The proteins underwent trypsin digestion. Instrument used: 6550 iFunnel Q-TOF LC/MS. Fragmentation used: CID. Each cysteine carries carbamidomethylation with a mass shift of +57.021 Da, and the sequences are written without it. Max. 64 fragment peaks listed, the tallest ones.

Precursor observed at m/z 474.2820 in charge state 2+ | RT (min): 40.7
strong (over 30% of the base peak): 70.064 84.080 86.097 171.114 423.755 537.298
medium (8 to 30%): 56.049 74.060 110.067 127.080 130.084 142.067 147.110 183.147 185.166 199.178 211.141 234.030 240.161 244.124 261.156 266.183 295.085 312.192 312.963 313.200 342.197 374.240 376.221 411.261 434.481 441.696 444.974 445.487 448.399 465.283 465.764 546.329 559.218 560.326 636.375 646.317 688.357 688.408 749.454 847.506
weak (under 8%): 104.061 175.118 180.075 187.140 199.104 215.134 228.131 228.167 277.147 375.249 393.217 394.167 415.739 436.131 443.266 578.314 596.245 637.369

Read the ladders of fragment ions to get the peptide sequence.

Precursor (2+) at m/z 474.2820: neutral mass 946.549 Da.

With water plus a proton (19.018) as the starting point, the y ladder from the C-terminus reads:
y1 147.110: +128.092 = K
y2 261.156: +114.046 = N
y3 374.240: +113.084 = L/I
y4 537.298: +163.058 = Y
y5 636.375: +99.077 = V
y6 749.454: +113.079 = L/I
Remaining mass between the last y ion and MH+: 198.10 = tentatively P + T, order unknown

In the b series, reading runs from the N-terminus and begins at a proton (1.007):
b2 199.104: +198.097 = tentatively P + T, order unknown
b3 312.192: +113.088 = L/I
b4 411.261: +99.069 = V

Result: [198.097]LVYLNK, incomplete where a mass is shown. L = Leu or Ile.

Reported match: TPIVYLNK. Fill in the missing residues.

- TP: calculated 198.100, observed 198.097
Whole peptide: calculated 946.549 Da, measured 946.549.

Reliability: 99%
Interpreted peaks:
immonium P 70.064
a1 74.060
immonium K-NH3 84.080
immonium L/I 86.097
y1-NH3 130.084
y1 147.110
a2 171.114
b2 199.104
y2 261.156
b3 312.192
y3 374.240
internal IVY 376.221
b4 411.261
y7++ 423.755
precursor-H2O++ 465.283
precursor-NH3++ 465.764
y4 537.298
y5 636.375
y6 749.454